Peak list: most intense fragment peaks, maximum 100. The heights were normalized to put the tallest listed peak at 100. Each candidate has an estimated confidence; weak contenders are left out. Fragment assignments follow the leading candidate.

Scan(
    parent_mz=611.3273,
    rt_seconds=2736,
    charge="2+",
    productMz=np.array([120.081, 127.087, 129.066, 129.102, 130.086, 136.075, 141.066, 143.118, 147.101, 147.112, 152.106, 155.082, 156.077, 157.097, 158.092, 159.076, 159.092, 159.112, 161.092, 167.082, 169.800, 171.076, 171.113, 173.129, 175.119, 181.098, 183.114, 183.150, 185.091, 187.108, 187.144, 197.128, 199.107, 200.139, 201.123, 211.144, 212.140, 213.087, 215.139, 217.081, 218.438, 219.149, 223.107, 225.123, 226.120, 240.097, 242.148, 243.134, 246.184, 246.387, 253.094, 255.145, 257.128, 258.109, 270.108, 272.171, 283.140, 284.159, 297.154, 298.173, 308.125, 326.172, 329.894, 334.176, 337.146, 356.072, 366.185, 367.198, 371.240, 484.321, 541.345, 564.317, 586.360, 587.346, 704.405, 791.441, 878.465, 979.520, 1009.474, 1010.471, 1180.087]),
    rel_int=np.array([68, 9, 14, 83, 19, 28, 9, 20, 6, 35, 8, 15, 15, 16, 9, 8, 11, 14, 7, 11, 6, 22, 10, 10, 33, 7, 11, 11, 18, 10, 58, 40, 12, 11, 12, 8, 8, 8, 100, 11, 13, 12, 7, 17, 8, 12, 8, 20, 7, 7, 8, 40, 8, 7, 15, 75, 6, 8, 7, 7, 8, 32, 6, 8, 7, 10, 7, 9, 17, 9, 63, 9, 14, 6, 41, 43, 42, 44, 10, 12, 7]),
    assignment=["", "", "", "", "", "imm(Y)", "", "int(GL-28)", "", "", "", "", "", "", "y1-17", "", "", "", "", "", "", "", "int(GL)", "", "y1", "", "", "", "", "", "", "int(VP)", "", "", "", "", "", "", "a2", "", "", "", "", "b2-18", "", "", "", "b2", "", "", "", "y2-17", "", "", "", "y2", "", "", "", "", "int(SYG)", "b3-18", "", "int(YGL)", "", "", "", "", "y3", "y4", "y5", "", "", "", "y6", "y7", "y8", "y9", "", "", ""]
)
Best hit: ELTSSYGLVPR (0.99)
PTMs: none; Monoisotopic mass: 1220.6401 Da; Error: -0.0 ppm; Bonds covered: 9 of 10; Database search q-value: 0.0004; Termini: one end was not made by the enzyme; Order taken from the database: E1-L2

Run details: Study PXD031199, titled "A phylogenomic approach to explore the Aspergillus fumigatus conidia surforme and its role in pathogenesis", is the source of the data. Sample details: material: conidial surface peptides (trypsin shaving); medium: potato dextrose agar. The peptides come from proteins digested with trypsin. Acquisition was done on Q Exactive HF.